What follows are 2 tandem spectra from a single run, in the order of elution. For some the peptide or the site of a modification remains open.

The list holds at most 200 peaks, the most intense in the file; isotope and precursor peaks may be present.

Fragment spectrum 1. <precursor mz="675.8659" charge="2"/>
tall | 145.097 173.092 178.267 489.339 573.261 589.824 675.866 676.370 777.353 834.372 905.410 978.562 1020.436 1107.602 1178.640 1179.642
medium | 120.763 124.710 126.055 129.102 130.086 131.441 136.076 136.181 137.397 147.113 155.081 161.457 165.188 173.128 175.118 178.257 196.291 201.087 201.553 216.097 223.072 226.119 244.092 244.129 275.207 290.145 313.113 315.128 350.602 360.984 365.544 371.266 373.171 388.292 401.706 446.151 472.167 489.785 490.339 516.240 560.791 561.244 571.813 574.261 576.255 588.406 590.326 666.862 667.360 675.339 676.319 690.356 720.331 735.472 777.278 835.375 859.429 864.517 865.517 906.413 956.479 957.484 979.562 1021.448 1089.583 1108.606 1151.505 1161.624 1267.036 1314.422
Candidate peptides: unidentified

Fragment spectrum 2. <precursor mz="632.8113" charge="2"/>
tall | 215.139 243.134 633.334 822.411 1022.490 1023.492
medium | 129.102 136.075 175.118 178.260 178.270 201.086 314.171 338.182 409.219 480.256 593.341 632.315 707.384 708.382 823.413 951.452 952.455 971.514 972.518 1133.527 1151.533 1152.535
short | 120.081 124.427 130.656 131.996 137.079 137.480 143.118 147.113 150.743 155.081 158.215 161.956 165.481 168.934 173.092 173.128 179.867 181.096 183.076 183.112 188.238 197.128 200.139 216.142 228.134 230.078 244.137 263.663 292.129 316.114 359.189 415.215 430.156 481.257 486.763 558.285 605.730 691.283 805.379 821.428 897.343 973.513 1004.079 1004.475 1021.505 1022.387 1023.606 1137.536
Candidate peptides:
1) LEAEN[Deamidated]NLAAYR [0.98]
Annotated peaks:
ion	m/z
imm(Y)	136.08
imm(Y) 13C	137.08
internal-EA-CO	173.09
y1	175.12
internal-EA-H2O	183.08
internal-NL-CO	200.14
internal-EA	201.09
a2	215.14
a2 13C	216.14
internal-NL	228.13
internal-N[Deamidated]N	230.08
b2	243.13
b2 13C	244.14
b3	314.17
internal-AEN[Deamidated]	316.11
y2	338.18
y3	409.22
internal-AEN[Deamidated]N	430.16
y4	480.26
y4 13C	481.26
y5	593.34
y6	707.38
y6 13C	708.38
y7-NH3	805.38
y7	822.41
y7 13C	823.41
y8	951.45
y8 13C	952.46
y9-H2O	1004.48
y9	1022.49
y9 13C	1023.49
y10-H2O	1133.53
y10	1151.53
y10 13C	1152.54

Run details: Baboons were injected in the striatum with small or large alpha-synuclein proteopathic seeds purified from Parkinson's disease brains to study prion-like spreading in primates. Proteomics of the putamen (local) and entorhinal cortex (distant) was performed to assess temporal and spatial responses to seed injection. Recorded for this sample: organism: Papio (baboon). Digestion was done with trypsin. Fragmentation by HCD; spectra measured on Orbitrap Fusion Lumos.